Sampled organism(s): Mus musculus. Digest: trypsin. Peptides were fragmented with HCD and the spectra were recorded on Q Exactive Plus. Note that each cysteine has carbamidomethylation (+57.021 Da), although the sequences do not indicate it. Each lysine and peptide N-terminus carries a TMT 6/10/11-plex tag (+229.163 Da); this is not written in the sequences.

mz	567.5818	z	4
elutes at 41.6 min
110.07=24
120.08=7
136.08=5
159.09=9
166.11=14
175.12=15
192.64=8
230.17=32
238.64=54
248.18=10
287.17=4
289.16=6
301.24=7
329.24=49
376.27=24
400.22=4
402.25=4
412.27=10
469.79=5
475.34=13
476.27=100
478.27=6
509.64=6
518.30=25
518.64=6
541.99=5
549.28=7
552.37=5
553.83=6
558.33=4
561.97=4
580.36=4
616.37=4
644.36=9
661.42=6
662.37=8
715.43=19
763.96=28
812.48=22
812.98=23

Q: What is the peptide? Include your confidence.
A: VM[Oxidation]PAPPPKENAWVK 0.99

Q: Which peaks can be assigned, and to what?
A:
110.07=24 ?
120.08=7 ?
136.08=5 ?
159.09=9 W immonium
166.11=14 ?
175.12=15 ?
192.64=8 ?
230.17=32 intact tag
238.64=54 ?
248.18=10 ?
287.17=4 ?
289.16=6 ?
301.24=7 a1
329.24=49 b1
376.27=24 y1
400.22=4 ?
402.25=4 ?
412.27=10 b2-CH4SO
469.79=5 ?
475.34=13 y2
476.27=100 b2
478.27=6 ?
509.64=6 y9+++
518.30=25 ?
518.64=6 ?
541.99=5 y10+++
549.28=7 ?
552.37=5 int. PPK
553.83=6 ?
558.33=4 ?
561.97=4 ?
580.36=4 b4-CH4SO
616.37=4 a4
644.36=9 b4
661.42=6 y3
662.37=8 ?
715.43=19 y8++
763.96=28 y9++
812.48=22 y10++
812.98=23 y10++ M+1

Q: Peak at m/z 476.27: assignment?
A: m/z 476.27 is assigned as b2, that is, the first 2 residues (VM), charge 1+.

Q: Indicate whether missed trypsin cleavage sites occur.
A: After K8; 1 in total.

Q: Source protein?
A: Eukaryotic translation initiation factor 4B (Eif4b, Q8BGD9), residues 473 to 486.